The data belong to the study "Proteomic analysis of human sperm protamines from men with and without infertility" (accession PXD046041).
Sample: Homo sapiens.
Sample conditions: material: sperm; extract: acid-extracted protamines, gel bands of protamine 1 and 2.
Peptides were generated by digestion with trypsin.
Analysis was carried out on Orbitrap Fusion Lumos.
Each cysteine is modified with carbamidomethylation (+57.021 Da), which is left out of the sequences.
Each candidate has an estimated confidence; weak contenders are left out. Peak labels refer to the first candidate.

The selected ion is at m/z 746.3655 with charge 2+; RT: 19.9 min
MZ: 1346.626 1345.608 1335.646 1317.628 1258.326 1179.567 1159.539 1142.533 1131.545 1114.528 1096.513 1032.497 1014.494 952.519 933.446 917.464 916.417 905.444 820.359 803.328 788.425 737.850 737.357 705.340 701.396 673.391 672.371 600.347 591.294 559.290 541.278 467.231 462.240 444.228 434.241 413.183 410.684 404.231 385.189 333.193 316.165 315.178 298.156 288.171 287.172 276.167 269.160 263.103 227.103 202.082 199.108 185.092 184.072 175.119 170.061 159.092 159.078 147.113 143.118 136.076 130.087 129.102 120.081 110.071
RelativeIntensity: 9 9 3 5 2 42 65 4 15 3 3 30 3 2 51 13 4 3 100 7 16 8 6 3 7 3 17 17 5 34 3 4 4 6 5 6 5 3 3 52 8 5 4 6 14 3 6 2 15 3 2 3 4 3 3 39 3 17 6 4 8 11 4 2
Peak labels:
820.359 b7
1159.539 b10
333.193 y2
933.446 b8
159.092 imm(W)
559.290 y4
147.113 y1
672.371 y5
227.103 int PE
1131.545 a10
129.102 y1-H2O
1345.608 b11
316.165 y2-NH3
737.850 precursor-NH3^2+
130.087 y1-NH3
803.328 b7-NH3
737.357 precursor-H2O^2+
413.183 int PEW
444.228 b4-H2O
591.294 b5
1317.628 y11-H2O
410.684 b7^2+
462.240 b4
916.417 b8-NH3
1142.533 b10-NH3
120.081 imm(F)
467.231 b8^2+
905.444 a8
159.078 int AS
705.340 b6
541.278 y4-H2O
1335.646 y11
199.108 int PE-CO
Sequence: RFASENDLPEWK 0.99
Precursor mass error: +0.7 ppm | Bond coverage: 8 of 11 | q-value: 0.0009 | Source protein: Ran-specific GTPase-activating protein (RANBP1, P43487) | Location: 57-68 | Peptide ends: one end was not made by the enzyme